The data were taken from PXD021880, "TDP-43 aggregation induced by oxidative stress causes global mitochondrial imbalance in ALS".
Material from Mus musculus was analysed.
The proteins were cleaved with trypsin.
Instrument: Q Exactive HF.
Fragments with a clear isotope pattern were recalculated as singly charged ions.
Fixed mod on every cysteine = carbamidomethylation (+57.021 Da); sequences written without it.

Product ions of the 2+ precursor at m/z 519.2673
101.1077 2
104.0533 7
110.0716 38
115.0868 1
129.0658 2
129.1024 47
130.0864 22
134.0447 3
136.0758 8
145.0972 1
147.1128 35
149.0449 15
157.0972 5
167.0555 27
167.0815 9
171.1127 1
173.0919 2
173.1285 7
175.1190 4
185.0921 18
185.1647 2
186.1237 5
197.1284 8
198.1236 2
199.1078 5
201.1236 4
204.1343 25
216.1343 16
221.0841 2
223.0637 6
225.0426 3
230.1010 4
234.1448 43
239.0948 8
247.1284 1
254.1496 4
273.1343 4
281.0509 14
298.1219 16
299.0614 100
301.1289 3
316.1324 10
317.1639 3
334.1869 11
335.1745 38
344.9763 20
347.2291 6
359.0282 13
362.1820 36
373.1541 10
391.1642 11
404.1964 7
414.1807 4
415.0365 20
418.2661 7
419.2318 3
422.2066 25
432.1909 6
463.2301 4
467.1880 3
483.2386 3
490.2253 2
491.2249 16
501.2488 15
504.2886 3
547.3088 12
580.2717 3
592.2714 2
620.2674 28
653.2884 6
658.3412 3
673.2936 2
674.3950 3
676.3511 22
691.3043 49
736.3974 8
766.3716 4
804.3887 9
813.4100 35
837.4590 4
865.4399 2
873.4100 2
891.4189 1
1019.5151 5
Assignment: [-17.0265]-QIHEEALSK (firm, 99%)
PTMs: cyclisation to pyroglutamate on the N-terminus
Cleavages seen: 7 of 8
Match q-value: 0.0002
Protein match: Presequence protease, mitochondrial (Pitrm1, Q8K411)
Residues: 279-287
Measured neutral mass: 1036.520 Da
Stretches of unproven order: Q1-I2
Fragment matches: 101.1077 = imm K; 110.0716 = imm H; 129.1024 = y1-H2O; 130.0864 = y1-NH3; 147.1128 = y1; 197.1284 = a2; 201.1236 = y4-NH3++; 216.1343 = y2-H2O; 234.1448 = y2; 334.1869 = a3; 347.2291 = y3; 362.1820 = b3; 418.2661 = y4; 463.2301 = a4; 467.1880 = internal-HEEA; 491.2249 = b4; 547.3088 = y5; 592.2714 = a5; 620.2674 = b5; 658.3412 = y6-H2O; 673.2936 = b6-H2O; 676.3511 = y6; 691.3043 = b6; 804.3887 = b7; 813.4100 = y7; 873.4100 = b8-H2O; 891.4189 = b8